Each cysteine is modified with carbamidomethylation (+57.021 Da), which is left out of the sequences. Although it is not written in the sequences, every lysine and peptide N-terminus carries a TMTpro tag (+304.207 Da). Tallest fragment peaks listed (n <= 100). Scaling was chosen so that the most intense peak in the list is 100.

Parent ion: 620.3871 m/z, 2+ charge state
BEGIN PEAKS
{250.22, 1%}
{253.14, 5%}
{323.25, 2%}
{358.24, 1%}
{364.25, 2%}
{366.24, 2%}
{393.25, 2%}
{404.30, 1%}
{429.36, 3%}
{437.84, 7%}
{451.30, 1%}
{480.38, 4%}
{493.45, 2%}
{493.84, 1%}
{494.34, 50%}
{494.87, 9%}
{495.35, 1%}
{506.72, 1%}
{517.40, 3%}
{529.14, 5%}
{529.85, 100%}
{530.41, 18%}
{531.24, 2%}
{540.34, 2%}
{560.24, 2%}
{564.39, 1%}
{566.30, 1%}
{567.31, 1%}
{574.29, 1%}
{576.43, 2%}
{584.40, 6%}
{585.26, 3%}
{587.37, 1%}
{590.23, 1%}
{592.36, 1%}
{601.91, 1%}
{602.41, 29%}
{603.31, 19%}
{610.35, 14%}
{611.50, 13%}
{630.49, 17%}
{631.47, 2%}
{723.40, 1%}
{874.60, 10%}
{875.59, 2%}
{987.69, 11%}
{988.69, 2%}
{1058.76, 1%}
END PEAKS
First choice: VLLPFIAY
Reliability: 0.99
Next best: none close
Modified residues: only the fixed ones | Monoisotopic mass: 1238.7599 Da | Mass error: -0.2 ppm | Bonds covered: 5 of 7 | Source protein: General transcription factor 3C polypeptide 5 (GTF3C5, Q9Y5Q8) | Position in protein: 282-289 | Precursor neutral mass: 1238.760 Da | Peptide ends: one end was not made by the enzyme
Assignments:
y2+ +AY 253.14
y3+ +I 366.24
y5+ +PF 610.35
b2+ +VL 517.40
b3+ +L 630.49
b5+ +PF 874.60
b6+ +I 987.69
b7+ +A 1058.76
a3+ 602.41
b3+ M+1 631.47
b5+ M+1 875.59
b6+ M+1 988.69

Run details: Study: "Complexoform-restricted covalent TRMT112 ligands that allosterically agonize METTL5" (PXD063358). Species: Homo sapiens. Conditions of this sample: strain: Ramos; material: cells; extract: streptavidin enrichment of probe-labelled proteins (protein-directed ABPP); method: TMT multiplex, MS3, Orbitrap; multiplexed conditions: DMSO or competitors FWG-1A, FWG-1B, FWG-2A, FWG-2B (50 µM, 3 h) followed by alkyne probes FWG-3A, FWG-3B, FWG-4A, FWG-4B (10 µM, 1 h); fraction: 01. Digestion protease: trypsin. Fragmentation mode: CID. Fragment m/z values are accurate only to about 0.5.